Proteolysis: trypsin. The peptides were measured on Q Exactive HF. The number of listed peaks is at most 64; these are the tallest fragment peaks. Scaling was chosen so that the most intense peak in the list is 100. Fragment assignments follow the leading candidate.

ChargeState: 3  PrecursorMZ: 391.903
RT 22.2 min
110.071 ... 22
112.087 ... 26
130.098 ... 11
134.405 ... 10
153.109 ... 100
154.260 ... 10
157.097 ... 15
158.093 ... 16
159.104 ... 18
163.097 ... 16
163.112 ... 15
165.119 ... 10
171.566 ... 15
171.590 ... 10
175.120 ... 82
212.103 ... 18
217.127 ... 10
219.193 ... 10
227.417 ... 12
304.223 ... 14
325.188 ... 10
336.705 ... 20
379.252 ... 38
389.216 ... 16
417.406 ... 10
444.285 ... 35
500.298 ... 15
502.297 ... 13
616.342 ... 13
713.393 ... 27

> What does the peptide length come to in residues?
Peptide length = 7 residues.

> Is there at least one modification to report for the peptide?
Yes: an iTRAQ 8-plex tag on the N-terminus.

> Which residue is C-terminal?
R, that is, arginine.

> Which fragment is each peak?
112.087 (Imm-R-NH3) | 158.093 (y1-NH3) | 175.120 (y1) | 325.188 (internal PNL) | 336.705 (b3²⁺) | 389.216 (y3) | 500.298 (b6²⁺) | 502.297 (y4) | 616.342 (y5) | 713.393 (y6)

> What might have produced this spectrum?
(+304.21)-RPNLVDR
Match confidence: near certain

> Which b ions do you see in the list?
b3 and b6.

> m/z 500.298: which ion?
mz=500.298; ion=b6²⁺; description=the first 6 residues (RPNLVD), charge 2+

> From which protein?
Nonsense-mediated mRNA decay factor SMG8 (SMG8, A0A452G3C8), residues 739 to 745.